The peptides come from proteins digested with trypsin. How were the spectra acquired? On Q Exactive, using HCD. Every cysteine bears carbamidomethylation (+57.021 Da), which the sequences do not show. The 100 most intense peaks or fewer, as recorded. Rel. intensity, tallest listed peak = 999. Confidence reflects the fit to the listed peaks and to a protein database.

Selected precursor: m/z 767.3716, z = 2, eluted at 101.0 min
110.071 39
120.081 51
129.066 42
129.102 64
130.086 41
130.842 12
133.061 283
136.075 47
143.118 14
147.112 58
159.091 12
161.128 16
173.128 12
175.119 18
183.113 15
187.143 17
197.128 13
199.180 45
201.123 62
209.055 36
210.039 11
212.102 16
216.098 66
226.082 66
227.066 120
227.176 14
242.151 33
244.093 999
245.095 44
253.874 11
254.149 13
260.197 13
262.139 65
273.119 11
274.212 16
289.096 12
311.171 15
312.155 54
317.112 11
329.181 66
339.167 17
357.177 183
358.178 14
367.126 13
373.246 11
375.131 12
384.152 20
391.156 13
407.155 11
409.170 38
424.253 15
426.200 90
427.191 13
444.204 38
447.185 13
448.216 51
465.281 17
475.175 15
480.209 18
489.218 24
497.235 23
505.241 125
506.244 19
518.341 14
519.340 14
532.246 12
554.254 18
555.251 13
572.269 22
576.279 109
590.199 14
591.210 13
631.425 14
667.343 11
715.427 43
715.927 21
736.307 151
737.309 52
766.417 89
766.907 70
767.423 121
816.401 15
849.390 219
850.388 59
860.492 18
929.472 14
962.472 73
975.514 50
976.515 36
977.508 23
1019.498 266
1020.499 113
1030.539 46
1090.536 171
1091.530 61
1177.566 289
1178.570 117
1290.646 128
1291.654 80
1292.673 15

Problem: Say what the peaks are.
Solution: {"147.11": "y1 +K", "262.14": "y2 +D", "448.22": "y3 +W", "505.24": "y4 +G", "576.28": "y5 +A", "736.31": "y6 +C", "849.39": "y7 +I", "962.47": "y8 +I", "1019.50": "y9 +G", "1090.54": "y10 +A", "1177.57": "y11 +S", "1290.65": "y12 +L", "244.09": "b2 +DQ", "357.18": "b3 +L", "444.20": "b4 +S", "572.27": "b6 +AG", "129.10": "y1-H2O", "130.09": "y1-NH3", "226.08": "b2-H2O", "227.07": "b2-NH3", "339.17": "b3-H2O", "426.20": "b4-H2O", "497.24": "b5-H2O", "554.25": "b6-H2O", "667.34": "b7-H2O", "216.10": "a2", "329.18": "a3", "129.07": "int AG", "173.13": "int LS-CO", "183.11": "int LS-H2O", "199.18": "int II-CO", "201.12": "int LS", "227.18": "int II", "242.15": "int QL", "289.10": "int CAG", "475.18": "int CAGW", "159.09": "imm. W", "245.10": "b2 isotope", "358.18": "b3 isotope", "506.24": "y4 isotope", "737.31": "y6 isotope", "850.39": "y7 isotope", "1020.50": "y9 isotope", "1178.57": "y11 isotope", "1291.65": "y12 isotope"}

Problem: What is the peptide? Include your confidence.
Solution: DQLSAGIICAGWDK (99%)

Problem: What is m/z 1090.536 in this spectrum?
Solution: m/z 1090.536 represents y10, namely the last 10 residues (AGIICAGWDK), charge 1+.

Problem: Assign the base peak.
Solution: That peak, m/z 244.093, is b2: the first 2 residues (DQ), charge 1+.